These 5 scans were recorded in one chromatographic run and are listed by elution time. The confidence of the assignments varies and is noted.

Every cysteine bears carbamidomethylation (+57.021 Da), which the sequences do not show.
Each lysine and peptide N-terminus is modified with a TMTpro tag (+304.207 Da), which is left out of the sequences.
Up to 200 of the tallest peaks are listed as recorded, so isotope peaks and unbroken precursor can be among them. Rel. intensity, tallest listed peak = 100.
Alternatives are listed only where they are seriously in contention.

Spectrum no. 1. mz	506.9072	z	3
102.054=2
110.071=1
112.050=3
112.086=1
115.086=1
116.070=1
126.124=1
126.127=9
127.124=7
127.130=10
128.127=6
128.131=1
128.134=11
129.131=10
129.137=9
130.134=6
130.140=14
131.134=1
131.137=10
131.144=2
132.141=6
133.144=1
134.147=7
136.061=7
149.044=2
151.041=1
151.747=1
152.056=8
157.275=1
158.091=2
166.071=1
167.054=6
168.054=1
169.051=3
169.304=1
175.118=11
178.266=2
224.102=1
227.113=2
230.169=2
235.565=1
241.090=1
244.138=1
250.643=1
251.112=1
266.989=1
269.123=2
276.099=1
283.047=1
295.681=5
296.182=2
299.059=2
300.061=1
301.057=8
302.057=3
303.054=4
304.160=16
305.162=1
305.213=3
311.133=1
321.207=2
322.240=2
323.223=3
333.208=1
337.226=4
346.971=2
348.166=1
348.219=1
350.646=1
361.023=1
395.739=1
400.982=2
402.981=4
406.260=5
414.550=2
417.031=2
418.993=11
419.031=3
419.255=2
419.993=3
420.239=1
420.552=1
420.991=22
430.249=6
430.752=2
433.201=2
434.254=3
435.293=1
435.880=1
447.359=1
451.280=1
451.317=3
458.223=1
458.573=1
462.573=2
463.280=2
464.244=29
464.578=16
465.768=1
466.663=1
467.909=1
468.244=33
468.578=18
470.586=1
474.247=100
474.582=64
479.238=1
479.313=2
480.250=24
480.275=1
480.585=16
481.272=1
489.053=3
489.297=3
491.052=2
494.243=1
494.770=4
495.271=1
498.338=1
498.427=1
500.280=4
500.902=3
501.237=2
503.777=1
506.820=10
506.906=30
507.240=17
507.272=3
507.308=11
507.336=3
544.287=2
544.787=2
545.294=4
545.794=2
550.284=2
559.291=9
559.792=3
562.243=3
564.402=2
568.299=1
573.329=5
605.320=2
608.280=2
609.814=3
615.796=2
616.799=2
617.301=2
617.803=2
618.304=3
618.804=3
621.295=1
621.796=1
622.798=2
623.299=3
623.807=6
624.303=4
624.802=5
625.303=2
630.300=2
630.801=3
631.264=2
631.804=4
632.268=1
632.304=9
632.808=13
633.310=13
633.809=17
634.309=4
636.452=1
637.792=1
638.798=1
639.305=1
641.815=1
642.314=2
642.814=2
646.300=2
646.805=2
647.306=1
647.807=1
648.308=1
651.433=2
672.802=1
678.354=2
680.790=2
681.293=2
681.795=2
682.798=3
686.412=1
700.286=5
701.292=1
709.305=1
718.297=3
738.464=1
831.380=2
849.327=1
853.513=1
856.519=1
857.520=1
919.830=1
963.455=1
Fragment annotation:
imm E: 102.054
imm R-NH3: 112.086
reporter: 126.124
reporter: 126.127
reporter: 127.124
reporter: 127.130
reporter: 128.127
reporter: 128.131
reporter: 128.134
reporter: 129.131
reporter: 129.137
reporter: 130.134
reporter: 130.140
reporter: 131.134
reporter: 131.137
reporter: 131.144
reporter: 132.141
reporter: 133.144
reporter: 134.147
y1-NH3: 158.091
y1: 175.118
b2^2: 295.681
b2^2 M+1: 296.182
y2: 304.160
y2 M+1: 305.162
cleaved tag: 305.213
b4^2: 395.739
a1: 406.260
b5-H3PO4^2: 430.249
b5-H3PO4^2 M+1: 430.752
y3: 433.201
b1: 434.254
precursor-H3PO4^3: 474.247
precursor-H3PO4^3 M+1: 474.582
b5^2: 479.238
y8-H3PO4^2: 494.243
b6-H3PO4^2: 494.770
b6-H3PO4^2 M+1: 495.271
precursor-H2O^3: 500.902
precursor-H2O^3 M+1: 501.237
precursor^3: 506.906
precursor^3 M+1: 507.240
b7-H3PO4^2: 559.291
b7-H3PO4^2 M+1: 559.792
y4: 562.243
b2-NH3: 573.329
b7^2: 608.280
b8-H3PO4^2: 623.807
b8-H3PO4^2 M+1: 624.303
b8-H3PO4^2 M+2: 624.802
b8-H3PO4^2 M+3: 625.303
y5-H3PO4: 631.264
y5-H3PO4 M+1: 632.268
b8^2: 672.802
b3-NH3: 686.412
y6-H3PO4: 718.297
y7-H3PO4: 831.380
Possible peptides:
  ERISS(ph)EEER [moderate]
  ERIS(ph)SEEER [very weak]

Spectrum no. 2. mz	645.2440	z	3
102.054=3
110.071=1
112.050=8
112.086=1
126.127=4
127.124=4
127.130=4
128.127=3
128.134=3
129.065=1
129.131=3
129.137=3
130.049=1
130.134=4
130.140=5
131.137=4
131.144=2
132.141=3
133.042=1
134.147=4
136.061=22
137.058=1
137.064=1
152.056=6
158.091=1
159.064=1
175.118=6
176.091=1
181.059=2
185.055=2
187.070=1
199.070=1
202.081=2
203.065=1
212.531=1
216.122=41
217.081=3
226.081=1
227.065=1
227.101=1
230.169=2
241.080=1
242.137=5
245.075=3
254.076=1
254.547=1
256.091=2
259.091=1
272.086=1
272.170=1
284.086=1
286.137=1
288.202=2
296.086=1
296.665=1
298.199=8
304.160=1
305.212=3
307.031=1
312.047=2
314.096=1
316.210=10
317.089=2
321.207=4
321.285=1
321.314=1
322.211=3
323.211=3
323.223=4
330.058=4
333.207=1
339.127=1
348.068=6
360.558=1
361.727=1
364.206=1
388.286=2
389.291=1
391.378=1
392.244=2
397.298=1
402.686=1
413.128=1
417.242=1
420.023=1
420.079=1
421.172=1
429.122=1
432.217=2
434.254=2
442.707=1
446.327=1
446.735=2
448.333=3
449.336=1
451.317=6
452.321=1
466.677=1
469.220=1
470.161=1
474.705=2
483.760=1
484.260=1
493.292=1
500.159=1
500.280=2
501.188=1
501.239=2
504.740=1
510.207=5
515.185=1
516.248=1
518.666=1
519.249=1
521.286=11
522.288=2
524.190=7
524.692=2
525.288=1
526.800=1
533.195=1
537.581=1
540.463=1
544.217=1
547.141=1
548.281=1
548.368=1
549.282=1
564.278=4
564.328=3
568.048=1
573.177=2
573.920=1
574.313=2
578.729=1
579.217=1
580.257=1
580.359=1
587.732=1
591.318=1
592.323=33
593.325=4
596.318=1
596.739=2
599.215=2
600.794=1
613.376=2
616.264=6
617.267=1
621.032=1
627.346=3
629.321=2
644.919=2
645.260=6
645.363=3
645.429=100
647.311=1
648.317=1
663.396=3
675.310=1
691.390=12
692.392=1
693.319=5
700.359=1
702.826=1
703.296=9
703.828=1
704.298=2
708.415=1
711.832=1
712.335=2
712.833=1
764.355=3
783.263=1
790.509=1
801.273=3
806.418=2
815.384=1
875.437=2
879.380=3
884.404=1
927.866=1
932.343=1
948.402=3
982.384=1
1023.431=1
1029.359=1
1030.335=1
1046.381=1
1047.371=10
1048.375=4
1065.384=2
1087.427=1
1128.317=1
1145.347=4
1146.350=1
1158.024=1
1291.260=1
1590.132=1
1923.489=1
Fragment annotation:
imm E: 102.054
imm R-NH3: 112.086
reporter: 126.127
reporter: 127.124
reporter: 127.130
reporter: 128.127
reporter: 128.134
reporter: 129.131
reporter: 129.137
reporter: 130.134
reporter: 130.140
reporter: 131.137
reporter: 131.144
reporter: 132.141
imm C(cam): 133.042
reporter: 134.147
y1-NH3: 158.091
y1: 175.118
internal AVD: 286.137
y2: 304.160
cleaved tag: 305.212
b1: 392.244
y3: 432.217
a2: 493.292
y4-H3PO4: 501.239
b2: 521.286
b2 M+1: 522.288
a3: 564.328
y9-H3PO4^2: 573.177
b3-H2O: 574.313
b3: 592.323
b3 M+1: 593.325
y4: 599.215
y5-H3PO4: 616.264
y5-H3PO4 M+1: 617.267
a4: 663.396
b4: 691.390
b4 M+1: 692.392
y6-H3PO4: 703.296
y6-H3PO4 M+1: 704.298
y6-H2O: 783.263
y6: 801.273
b5: 806.418
b6-H3PO4: 875.437
y9-H3PO4: 1145.347
y9-H3PO4 M+1: 1146.350
Possible peptides:
  SEAVDS(ph)CSDS(ph)QER [very strong]
Precursor error: -1.7 ppm; Explained intensity: 29%; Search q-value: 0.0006; Order not fixed by the main ion series: S6-C7, S8-D9

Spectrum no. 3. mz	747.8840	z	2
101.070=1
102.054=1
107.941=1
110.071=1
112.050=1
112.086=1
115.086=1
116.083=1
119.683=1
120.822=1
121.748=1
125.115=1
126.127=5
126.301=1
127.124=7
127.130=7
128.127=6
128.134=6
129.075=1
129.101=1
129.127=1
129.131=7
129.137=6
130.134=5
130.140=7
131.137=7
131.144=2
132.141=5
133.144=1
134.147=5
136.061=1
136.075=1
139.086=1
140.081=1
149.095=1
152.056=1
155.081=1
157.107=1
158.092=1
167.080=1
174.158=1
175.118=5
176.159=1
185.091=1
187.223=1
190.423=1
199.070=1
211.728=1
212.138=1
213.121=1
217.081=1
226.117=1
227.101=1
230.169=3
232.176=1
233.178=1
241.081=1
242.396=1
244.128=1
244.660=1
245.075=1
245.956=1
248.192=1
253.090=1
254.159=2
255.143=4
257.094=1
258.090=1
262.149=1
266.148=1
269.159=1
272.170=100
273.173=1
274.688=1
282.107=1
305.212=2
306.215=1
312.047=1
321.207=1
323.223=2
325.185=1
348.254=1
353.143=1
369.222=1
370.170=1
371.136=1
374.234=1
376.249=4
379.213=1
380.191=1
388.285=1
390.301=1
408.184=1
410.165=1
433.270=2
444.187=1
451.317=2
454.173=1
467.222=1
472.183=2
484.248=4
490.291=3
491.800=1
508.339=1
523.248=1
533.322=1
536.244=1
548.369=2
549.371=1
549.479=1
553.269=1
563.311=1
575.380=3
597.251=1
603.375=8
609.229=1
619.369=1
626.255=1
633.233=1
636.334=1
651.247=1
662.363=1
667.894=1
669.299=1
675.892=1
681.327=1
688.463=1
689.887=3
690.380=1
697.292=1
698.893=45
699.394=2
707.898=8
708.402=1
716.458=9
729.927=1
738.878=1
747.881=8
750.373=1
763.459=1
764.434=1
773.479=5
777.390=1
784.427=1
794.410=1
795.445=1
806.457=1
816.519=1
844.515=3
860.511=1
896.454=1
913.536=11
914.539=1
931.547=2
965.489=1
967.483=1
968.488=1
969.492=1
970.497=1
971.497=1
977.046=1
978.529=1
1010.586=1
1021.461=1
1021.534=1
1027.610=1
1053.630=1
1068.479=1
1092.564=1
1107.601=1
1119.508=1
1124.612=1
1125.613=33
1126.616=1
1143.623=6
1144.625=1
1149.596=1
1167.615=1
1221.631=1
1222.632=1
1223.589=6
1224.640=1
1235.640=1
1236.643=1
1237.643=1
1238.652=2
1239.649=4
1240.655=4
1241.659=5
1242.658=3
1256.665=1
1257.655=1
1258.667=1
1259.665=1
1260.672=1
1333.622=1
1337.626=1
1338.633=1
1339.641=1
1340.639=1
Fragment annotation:
imm R-NH3: 112.086
reporter: 126.127
reporter: 127.124
reporter: 127.130
reporter: 128.127
reporter: 128.134
reporter: 129.127
reporter: 129.131
reporter: 129.137
reporter: 130.134
reporter: 130.140
reporter: 131.137
reporter: 131.144
reporter: 132.141
reporter: 133.144
reporter: 134.147
y1-H2O: 157.107
y1-NH3: 158.092
y1: 175.118
y2-H2O: 254.159
y2-NH3: 255.143
y2: 272.170
y2 M+1: 273.173
cleaved tag: 305.212
cleaved tag M+1: 306.215
a1: 348.254
y3-NH3: 370.170
b1: 376.249
b2: 433.270
y4-NH3: 467.222
y4: 484.248
b3: 490.291
y5-H3PO4: 553.269
a4: 575.380
b4: 603.375
y5-H2O: 633.233
y5: 651.247
y7-H3PO4: 681.327
a5: 688.463
precursor-H3PO4^2: 698.893
precursor-H3PO4^2 M+1: 699.394
b5: 716.458
precursor-H2O^2: 738.878
precursor^2: 747.881
b6: 773.479
y8-H3PO4: 794.410
a7: 816.519
b7: 844.515
b8-H3PO4: 913.536
b8-H3PO4 M+1: 914.539
b9-H3PO4: 1010.586
y11-H3PO4: 1021.534
y11: 1119.508
b10-H3PO4: 1125.613
b10-H3PO4 M+1: 1126.616
b10: 1223.589
Possible peptides:
  AGGLLGAS(ph)PDPR [very strong]
Precursor error: -2.0 ppm; Explained intensity: 79%; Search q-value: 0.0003; Order not fixed by the main ion series: P9-D10

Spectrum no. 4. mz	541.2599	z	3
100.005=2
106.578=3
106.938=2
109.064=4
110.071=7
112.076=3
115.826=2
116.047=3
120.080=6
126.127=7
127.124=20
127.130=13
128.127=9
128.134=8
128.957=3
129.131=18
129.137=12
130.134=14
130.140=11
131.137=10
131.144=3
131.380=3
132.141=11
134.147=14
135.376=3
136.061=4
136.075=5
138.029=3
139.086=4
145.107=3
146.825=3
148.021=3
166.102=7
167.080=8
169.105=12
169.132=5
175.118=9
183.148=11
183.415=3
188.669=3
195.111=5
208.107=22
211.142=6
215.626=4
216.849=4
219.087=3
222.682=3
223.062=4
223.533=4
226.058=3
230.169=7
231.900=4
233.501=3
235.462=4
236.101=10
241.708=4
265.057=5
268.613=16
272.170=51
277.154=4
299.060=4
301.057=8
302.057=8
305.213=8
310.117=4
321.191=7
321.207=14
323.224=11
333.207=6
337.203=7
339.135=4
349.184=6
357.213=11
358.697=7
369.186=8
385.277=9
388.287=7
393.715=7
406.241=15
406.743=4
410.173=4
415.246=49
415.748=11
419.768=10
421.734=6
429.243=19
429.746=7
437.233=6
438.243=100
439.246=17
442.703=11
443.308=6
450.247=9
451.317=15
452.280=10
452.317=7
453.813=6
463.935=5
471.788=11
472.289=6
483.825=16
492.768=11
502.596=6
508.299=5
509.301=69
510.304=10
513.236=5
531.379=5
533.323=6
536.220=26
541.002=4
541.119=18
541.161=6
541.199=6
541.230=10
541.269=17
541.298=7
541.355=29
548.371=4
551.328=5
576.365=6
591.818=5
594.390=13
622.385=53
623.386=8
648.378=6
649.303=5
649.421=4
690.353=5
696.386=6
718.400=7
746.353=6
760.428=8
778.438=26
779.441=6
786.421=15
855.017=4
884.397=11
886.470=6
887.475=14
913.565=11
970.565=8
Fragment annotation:
imm F: 120.080
reporter: 126.127
reporter: 127.124
reporter: 127.130
reporter: 128.127
reporter: 128.134
reporter: 129.131
reporter: 129.137
reporter: 130.134
reporter: 130.140
reporter: 131.137
reporter: 131.144
reporter: 132.141
reporter: 134.147
y1: 175.118
y4^2: 268.613
y2: 272.170
cleaved tag: 305.213
y4-H3PO4: 438.243
y4-H3PO4 M+1: 439.246
b1: 452.280
b2: 509.301
b2 M+1: 510.304
y4: 536.220
y5-H3PO4: 551.328
a3: 594.390
b3: 622.385
b3 M+1: 623.386
y6-H3PO4: 648.378
y5: 649.303
y6: 746.353
b5-H3PO4: 778.438
b5-H3PO4 M+1: 779.441
Possible peptides:
  FGLSS(ph)PLPS(ph)PR [strong]
  FGLS(ph)SPLPS(ph)PR [very weak]
Precursor error: -3.7 ppm; Explained intensity: 43%; Order not fixed by the main ion series: S4-S5, P8-S9

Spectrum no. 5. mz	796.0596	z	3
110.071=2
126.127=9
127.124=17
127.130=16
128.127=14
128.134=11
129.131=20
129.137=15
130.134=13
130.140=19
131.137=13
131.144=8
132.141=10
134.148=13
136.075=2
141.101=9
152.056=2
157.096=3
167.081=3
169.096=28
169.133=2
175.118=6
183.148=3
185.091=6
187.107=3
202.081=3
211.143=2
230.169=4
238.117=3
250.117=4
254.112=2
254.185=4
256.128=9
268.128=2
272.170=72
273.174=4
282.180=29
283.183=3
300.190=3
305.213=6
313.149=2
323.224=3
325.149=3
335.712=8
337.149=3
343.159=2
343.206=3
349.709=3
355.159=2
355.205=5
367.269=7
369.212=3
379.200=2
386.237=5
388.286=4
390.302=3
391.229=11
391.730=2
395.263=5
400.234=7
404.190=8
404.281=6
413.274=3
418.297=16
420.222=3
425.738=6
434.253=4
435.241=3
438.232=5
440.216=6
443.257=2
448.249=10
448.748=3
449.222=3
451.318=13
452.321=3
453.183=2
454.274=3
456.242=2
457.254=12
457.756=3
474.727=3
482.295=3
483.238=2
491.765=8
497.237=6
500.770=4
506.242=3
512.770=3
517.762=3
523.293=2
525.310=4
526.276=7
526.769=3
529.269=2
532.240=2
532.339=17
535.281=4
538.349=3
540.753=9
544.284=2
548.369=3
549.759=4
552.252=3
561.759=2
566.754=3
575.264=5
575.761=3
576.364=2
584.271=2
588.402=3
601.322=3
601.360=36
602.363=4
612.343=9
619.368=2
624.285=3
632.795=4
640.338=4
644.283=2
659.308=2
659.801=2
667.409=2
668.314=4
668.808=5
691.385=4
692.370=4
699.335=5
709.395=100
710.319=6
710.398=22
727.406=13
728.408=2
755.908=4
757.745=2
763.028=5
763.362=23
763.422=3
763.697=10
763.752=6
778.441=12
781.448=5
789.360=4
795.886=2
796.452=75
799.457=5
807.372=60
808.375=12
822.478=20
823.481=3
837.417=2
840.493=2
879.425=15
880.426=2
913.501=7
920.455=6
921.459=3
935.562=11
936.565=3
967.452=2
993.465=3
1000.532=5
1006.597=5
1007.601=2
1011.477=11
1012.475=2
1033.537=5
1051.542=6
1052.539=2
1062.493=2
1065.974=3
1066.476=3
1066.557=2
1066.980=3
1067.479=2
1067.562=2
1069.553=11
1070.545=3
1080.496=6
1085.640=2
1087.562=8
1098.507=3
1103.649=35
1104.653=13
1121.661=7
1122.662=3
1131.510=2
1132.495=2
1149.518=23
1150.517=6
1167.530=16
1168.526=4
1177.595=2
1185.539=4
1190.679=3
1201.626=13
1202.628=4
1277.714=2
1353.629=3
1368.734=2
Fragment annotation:
reporter: 126.127
reporter: 127.124
reporter: 127.130
reporter: 128.127
reporter: 128.134
reporter: 129.131
reporter: 129.137
reporter: 130.134
reporter: 130.140
reporter: 131.137
reporter: 131.144
reporter: 132.141
reporter: 134.148
internal PA-CO: 141.101
internal SP-CO: 157.096
internal SP-H2O: 167.081
internal PA: 169.096
y1: 175.118
internal LP-CO: 183.148
internal SP: 185.091
internal NS: 202.081
internal LP: 211.143
internal SPA-H2O: 238.117
internal SPA: 256.128
y2: 272.170
y2 M+1: 273.174
internal PAL: 282.180
internal PAL M+1: 283.183
cleaved tag: 305.213
internal PTN: 313.149
internal SSPA: 343.159
y3-H3PO4: 355.205
internal SPAL: 369.212
a1: 390.302
internal PALL: 395.263
y7^2: 404.190
b1: 418.297
y3: 453.183
y4-H3PO4: 454.274
y5-H3PO4: 525.310
b2: 532.339
y4: 552.252
y11^2: 601.322
b3-H3PO4: 601.360
b3-H3PO4 M+1: 602.363
y6-H3PO4: 612.343
b3: 699.335
y7-H3PO4: 709.395
y6: 710.319
y7-H3PO4 M+1: 710.398
y7-H2O: 789.360
b5-H3PO4: 799.457
y7: 807.372
y7 M+1: 808.375
y8-H3PO4: 822.478
y8-H3PO4 M+1: 823.481
b5-H2O: 879.425
b5-H2O M+1: 880.426
b6-H3PO4: 913.501
y8: 920.455
y8 M+1: 921.459
y9-H3PO4: 935.562
y9-H3PO4 M+1: 936.565
b6-H2O: 993.465
b7-H3PO4: 1000.532
y10-H3PO4: 1006.597
y10-H3PO4 M+1: 1007.601
b6: 1011.477
b6 M+1: 1012.475
y9: 1033.537
b7-H2O: 1080.496
b8-H3PO4: 1087.562
b7: 1098.507
y11-H3PO4: 1103.649
y11-H3PO4 M+1: 1104.653
b8-H2O: 1167.530
b8-H2O M+1: 1168.526
b8: 1185.539
y12-H3PO4: 1190.679
y11: 1201.626
y11 M+1: 1202.628
y13-H3PO4: 1277.714
b10: 1353.629
b11-H3PO4: 1368.734
Possible peptides:
  LNS(ph)PTNSSPALLPSAVT(ph)PR [very strong]
Precursor error: -4.1 ppm; Explained intensity: 62%; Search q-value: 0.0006; Order not fixed by the main ion series: P4-N6, P9-A10, S14-A15

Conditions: Phosphoproteomics runs (pSer/pThr/pTyr) of TMT-labelled multiplexed samples, acquired in several TMT batches, each fractionated before LC-MS. TMT-labelled peptides enriched for phosphopeptides (pS/pT/pY), fractionated, analysed by LC-MS with a 180 min gradient. Sample details: fraction: 1. enzyme=trypsin. Ions fragmented via HCD.